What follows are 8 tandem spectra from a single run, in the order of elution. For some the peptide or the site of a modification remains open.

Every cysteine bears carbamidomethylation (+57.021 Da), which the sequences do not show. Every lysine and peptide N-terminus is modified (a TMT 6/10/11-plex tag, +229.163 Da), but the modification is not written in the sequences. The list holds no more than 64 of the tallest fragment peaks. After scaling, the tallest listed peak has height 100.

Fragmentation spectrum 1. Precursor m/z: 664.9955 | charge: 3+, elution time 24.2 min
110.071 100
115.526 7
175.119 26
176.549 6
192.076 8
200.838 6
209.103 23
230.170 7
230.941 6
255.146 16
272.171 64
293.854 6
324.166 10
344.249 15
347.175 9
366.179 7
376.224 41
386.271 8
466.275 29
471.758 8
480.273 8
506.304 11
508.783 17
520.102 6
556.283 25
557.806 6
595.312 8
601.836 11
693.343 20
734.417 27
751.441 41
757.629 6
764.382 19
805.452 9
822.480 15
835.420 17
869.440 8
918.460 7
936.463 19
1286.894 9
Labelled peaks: 175.12: y1+ +R, 272.17: y2+ +P, 386.27: b1+ +R, 751.44: b4+ +HLD, 376.22: b4++, 822.48: b5+ +A, 480.27: b6++ +H, 601.84: b9++ +TAA, 255.15: y2-NH3+, 556.28: y5-H3PO4+, 693.34: y6-H3PO4+, 347.18: y6-H3PO4++, 764.38: y7-H3PO4+, 835.42: y8-H3PO4+, 936.46: y9-H3PO4+, 506.30: b2-NH3+, 734.42: b4-NH3+, 805.45: b5-NH3+, 471.76: b6-NH3++, 557.81: b8-NH3++, 209.10: internal-AH, 366.18: internal-HLD, 110.07: imm H, 230.17: tag ion
Top hit: RHLDAHTAAHSQS[+79.9663]PR (confidence 90%) / RHLDAHTAAHS[+79.9663]QSPR (confidence 5%)
These differ only in where the modification sits.
PTMs: phosphorylation on S13 | Explained intensity: 78% | Residues whose order the peaks leave open: H2-D4, T7-A9, H10-S13

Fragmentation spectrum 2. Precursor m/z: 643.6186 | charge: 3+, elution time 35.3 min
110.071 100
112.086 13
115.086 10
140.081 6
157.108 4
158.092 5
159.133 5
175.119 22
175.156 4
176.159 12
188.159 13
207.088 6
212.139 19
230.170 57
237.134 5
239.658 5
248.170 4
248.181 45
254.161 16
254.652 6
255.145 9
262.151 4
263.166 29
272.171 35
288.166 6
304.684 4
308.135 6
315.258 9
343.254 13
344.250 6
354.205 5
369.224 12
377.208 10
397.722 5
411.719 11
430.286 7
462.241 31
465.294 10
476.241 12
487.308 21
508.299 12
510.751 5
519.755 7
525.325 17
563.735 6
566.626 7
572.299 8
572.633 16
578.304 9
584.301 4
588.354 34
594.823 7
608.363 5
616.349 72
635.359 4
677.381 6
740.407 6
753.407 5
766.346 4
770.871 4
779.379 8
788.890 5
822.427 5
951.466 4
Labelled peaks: 175.12: y1+ +R, 272.17: y2+ +P, 525.33: y4+ +PR, 263.17: y4++, 343.25: b1+ +L, 430.29: b2+ +S, 487.31: b3+ +G, 616.35: b4+ +E, 753.41: b5+ +H, 377.21: b5++, 157.11: y1-H2O+, 158.09: y1-NH3+, 254.16: y2-H2O+, 255.15: y2-NH3+, 508.30: y4-NH3+, 254.65: y4-NH3++, 608.36: y5-H3PO4+, 304.68: y5-H3PO4++, 822.43: b6-H3PO4+, 411.72: b6-H3PO4++, 951.47: b7-H3PO4+, 476.24: b7-H3PO4++, 519.76: b8-H3PO4++, 315.26: a1+, 588.35: a4+, 110.07: imm H, 112.09: imm R-NH3, 230.17: tag ion
Top hit: LSGEHS[+79.9663]ESST[+79.9663]PRPR (confidence 80%) / LSGEHSES[+79.9663]ST[+79.9663]PRPR (confidence 10%) / LSGEHSESS[+79.9663]T[+79.9663]PRPR (confidence 5%)
These differ only in where the modification sits.

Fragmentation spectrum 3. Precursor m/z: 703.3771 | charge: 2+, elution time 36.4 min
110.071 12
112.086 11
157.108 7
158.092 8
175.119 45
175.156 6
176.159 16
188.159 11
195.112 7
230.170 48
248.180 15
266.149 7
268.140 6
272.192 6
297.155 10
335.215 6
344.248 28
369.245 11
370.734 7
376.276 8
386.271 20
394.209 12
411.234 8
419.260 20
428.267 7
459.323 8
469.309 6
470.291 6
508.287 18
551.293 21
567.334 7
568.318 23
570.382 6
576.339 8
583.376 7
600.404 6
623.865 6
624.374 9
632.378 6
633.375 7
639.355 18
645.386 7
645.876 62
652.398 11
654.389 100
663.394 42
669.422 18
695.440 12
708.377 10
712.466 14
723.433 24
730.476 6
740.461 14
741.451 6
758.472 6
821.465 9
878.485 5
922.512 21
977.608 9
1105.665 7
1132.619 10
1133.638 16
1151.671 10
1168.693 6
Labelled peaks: 175.12: y1+ +R, 568.32: y5+, 639.36: y6+ +A, 386.27: b1+ +R, 600.40: b3+ +TL, 157.11: y1-H2O+, 158.09: y1-NH3+, 551.29: y5-NH3+, 708.38: y7-H3PO4+, 821.47: y8-H3PO4+, 411.23: y8-H3PO4++, 922.51: y9-H3PO4+, 469.31: b2-H2O+, 470.29: b2-NH3+, 583.38: b3-NH3+, 669.42: b4-H3PO4+, 740.46: b5-H3PO4+, 370.73: b5-H3PO4++, 419.26: b6-H3PO4++, 567.33: b9-H3PO4++, 459.32: a2+, 654.39: prec-H3PO4++, 195.11: internal-PP, 266.15: internal-APP, 297.16: internal-PAQ, 394.21: internal-PPAQ, 112.09: imm R-NH3, 230.17: tag ion
Top hit: RTLS[+79.9663]APPAQR (confidence 99%)
PTMs: phosphorylation on S4 | Explained intensity: 52% | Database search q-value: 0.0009 | Residues whose order the peaks leave open: T2-L3, P6-Q9

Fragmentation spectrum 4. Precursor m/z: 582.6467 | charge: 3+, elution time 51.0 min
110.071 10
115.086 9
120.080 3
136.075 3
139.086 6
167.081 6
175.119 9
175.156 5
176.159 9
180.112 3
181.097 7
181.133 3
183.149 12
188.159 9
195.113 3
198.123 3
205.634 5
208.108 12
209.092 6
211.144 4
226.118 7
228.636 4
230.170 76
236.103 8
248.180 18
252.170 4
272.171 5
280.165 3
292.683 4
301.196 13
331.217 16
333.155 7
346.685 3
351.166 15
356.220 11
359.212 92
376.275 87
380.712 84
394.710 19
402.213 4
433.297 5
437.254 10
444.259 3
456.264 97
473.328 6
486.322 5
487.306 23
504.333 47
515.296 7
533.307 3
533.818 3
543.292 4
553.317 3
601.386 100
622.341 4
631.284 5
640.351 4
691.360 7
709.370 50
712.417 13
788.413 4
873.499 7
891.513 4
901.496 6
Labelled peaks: 376.28: y1+ +K, 504.33: y2+ +Q, 601.39: y3+ +P, 301.20: y3++, 359.21: b1+ +E, 456.26: b2+ +P, 553.32: b3+ +P, 640.35: b4+ +S, 486.32: y2-H2O+, 487.31: y2-NH3+, 292.68: y3-NH3++, 712.42: y4-NH3+, 622.34: b4-H2O+, 709.37: b5-H3PO4+, 331.22: a1+, 183.15: internal-PL-CO, 195.11: internal-PP, 198.12: internal-QP-CO, 211.14: internal-PL, 226.12: internal-QP, 230.17: tag ion
Top hit: EPPSS[+79.9663]PLQPQK (confidence 95%)
PTMs: phosphorylation on S5 | Explained intensity: 65% | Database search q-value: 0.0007 | Residues whose order the peaks leave open: S5-Q8

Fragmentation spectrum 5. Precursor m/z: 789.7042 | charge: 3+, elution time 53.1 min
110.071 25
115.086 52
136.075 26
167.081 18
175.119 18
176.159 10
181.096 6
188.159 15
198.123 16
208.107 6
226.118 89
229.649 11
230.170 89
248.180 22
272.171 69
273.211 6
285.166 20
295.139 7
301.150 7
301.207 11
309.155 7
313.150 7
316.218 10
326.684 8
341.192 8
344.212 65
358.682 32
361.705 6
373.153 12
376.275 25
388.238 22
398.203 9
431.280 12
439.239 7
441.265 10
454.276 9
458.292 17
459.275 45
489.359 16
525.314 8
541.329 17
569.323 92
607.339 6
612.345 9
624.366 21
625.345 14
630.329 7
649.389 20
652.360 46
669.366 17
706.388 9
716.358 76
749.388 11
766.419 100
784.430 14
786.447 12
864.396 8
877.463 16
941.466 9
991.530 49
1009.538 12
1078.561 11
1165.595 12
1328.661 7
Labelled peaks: 175.12: y1+ +R, 272.17: y2+ +P, 864.40: y8+, 344.21: b1+ +N, 441.27: b2+ +P, 569.32: b3+ +Q, 716.36: b4+ +M[+15.9949], 941.47: b6+ +PQ, 341.19: y3-H3PO4+, 454.28: y4-H3PO4+, 525.31: y5-H3PO4+, 612.35: y6-H3PO4+, 669.37: y7-H3PO4+, 766.42: y8-H3PO4+, 991.53: y10-H3PO4+, 1078.56: y11-H3PO4+, 1165.60: y12-H3PO4+, 1328.66: y13-H3PO4+, 652.36: b4-CH4SO+, 316.22: a1+, 541.33: a3+, 198.12: internal-PQ-CO, 226.12: internal-PQ, 295.14: internal-SPQ-H2O, 313.15: internal-SPQ, 373.15: internal-PQM[+15.9949], 136.08: imm Y, 230.17: tag ion
Top hit: NPQM[+15.9949]PQYSSPQPGSALS[+79.9663]PR (confidence 99%)
PTMs: oxidation on M4 and phosphorylation on S17 | Explained intensity: 62% | Residues whose order the peaks leave open: P5-Q6, Y7-Q11, P12-S17

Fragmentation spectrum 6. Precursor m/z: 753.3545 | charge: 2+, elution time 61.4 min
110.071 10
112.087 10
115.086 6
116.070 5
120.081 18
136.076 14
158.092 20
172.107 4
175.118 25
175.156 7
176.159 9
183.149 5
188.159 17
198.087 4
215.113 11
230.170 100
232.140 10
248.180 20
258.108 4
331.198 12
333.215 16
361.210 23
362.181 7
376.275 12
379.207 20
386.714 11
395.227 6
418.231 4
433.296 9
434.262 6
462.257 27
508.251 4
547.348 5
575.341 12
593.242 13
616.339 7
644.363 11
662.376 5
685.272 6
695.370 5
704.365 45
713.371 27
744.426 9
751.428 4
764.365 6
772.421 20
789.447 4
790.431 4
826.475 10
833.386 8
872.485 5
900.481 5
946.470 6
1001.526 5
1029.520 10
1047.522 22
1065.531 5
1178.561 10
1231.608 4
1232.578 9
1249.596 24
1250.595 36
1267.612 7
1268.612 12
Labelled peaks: 175.12: y1+ +R, 232.14: y2+ +G, 379.21: y3+ +F, 508.25: y4+ +E, 764.37: y6+ +QQ, 361.21: b1+ +M, 462.26: b2+ +T, 575.34: b3+ +I, 158.09: y1-NH3+, 215.11: y2-NH3+, 362.18: y3-NH3+, 833.39: y7-H3PO4+, 946.47: y8-H3PO4+, 1047.52: y9-H3PO4+, 644.36: b4-H3PO4+, 772.42: b5-H3PO4+, 900.48: b6-H3PO4+, 1029.52: b7-H3PO4+, 333.22: a1+, 434.26: a2+, 547.35: a3+, 704.37: prec-H3PO4++, 258.11: internal-QE, 112.09: imm R-NH3, 120.08: imm F, 230.17: tag ion
Top hit: MTIS[+79.9663]QQEFGR (confidence 99%)
PTMs: phosphorylation on S4 | Explained intensity: 55% | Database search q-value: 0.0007 | Residues whose order the peaks leave open: none

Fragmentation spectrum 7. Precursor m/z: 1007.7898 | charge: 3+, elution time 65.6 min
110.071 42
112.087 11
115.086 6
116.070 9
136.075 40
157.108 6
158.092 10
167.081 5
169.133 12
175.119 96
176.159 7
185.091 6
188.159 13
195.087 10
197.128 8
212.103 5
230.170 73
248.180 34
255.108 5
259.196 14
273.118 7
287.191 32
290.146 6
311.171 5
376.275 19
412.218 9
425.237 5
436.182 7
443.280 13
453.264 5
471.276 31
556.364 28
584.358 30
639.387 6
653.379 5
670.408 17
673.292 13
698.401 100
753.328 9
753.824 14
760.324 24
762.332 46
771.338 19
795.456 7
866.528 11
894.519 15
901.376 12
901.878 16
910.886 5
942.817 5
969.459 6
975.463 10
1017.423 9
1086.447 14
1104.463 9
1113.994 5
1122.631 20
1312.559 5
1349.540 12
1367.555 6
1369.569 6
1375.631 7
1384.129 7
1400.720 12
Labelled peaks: 175.12: y1+ +R, 290.15: y2+ +D, 673.29: y5+ +GYY, 760.32: y6+ +S, 1017.42: y8+ +QE, 1104.46: y9+ +S, 287.19: b1+ +G, 471.28: b3+ +PS, 584.36: b4+ +L, 698.40: b5+ +N, 795.46: b6+ +P, 894.52: b7+ +V, 1122.63: b9+ +LD, 1400.72: b11+ +YD, 157.11: y1-H2O+, 158.09: y1-NH3+, 273.12: y2-NH3+, 436.18: y3-NH3+, 1086.45: y9-H2O+, 762.33: y13-H3PO4++, 901.38: y15-H3PO4++, 453.26: b3-H2O+, 259.20: a1+, 443.28: a3+, 556.36: a4+, 670.41: a5+, 866.53: a7+, 167.08: internal-PS-H2O, 169.13: internal-PV-CO, 185.09: internal-PS, 195.09: internal-HG, 197.13: internal-PV, 212.10: internal-NP, 311.17: internal-NPV, 412.22: internal-PSLN, 425.24: internal-PVLD, 110.07: imm H, 112.09: imm R-NH3, 136.08: imm Y, 230.17: tag ion, 901.88: y15-H3PO4++ isotope
Top hit: GPSLNPVLDYDHGS[+79.9663]RSQESGYYDR (confidence 55%) / GPSLNPVLDYDHGSRS[+79.9663]QESGYYDR (confidence 40%)
These differ only in where the modification sits.

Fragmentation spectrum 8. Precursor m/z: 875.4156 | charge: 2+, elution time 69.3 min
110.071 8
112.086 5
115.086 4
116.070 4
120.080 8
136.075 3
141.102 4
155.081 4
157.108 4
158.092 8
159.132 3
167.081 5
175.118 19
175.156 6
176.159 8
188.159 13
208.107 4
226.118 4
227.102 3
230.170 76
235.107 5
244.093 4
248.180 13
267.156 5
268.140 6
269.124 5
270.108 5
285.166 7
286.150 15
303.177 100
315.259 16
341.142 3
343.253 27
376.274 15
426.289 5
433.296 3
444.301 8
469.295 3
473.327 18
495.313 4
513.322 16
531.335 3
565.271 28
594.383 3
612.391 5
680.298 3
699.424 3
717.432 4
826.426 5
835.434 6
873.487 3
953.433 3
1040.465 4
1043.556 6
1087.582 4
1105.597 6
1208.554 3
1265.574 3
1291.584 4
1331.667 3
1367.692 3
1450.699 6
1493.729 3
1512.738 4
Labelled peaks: 175.12: y1+ +R, 303.18: y2+ +Q, 565.27: y4+ +FD, 680.30: y5+ +D, 953.43: y8+ +SSV, 1040.47: y9+ +S, 343.25: b1+ +L, 444.30: b2+ +T, 157.11: y1-H2O+, 158.09: y1-NH3+, 285.17: y2-H2O+, 286.15: y2-NH3+, 1208.55: y11-H3PO4+, 426.29: b2-H2O+, 513.32: b3-H3PO4+, 612.39: b4-H3PO4+, 699.42: b5-H3PO4+, 873.49: b7-H3PO4+, 1087.58: b9-H3PO4+, 315.26: a1+, 826.43: prec-H3PO4++, 244.09: internal-DQ, 112.09: imm R-NH3, 120.08: imm F, 230.17: tag ion
Top hit: LTS[+79.9663]VSSSVDFDQR (confidence 80%) / LTSVS[+79.9663]SSVDFDQR (confidence 5%) / LTSVSS[+79.9663]SVDFDQR (confidence 5%)
These differ only in where the modification sits.

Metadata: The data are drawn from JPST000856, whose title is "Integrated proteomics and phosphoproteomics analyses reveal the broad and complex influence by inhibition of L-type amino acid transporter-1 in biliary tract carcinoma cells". Organism: Homo sapiens. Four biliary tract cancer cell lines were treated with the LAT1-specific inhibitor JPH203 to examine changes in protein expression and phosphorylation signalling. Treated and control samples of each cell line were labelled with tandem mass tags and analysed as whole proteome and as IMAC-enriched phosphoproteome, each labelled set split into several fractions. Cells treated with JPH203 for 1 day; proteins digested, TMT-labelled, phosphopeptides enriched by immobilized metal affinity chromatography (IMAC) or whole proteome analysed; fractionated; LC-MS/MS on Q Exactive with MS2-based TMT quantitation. Digestion was done with trypsin. Instrument = Q Exactive.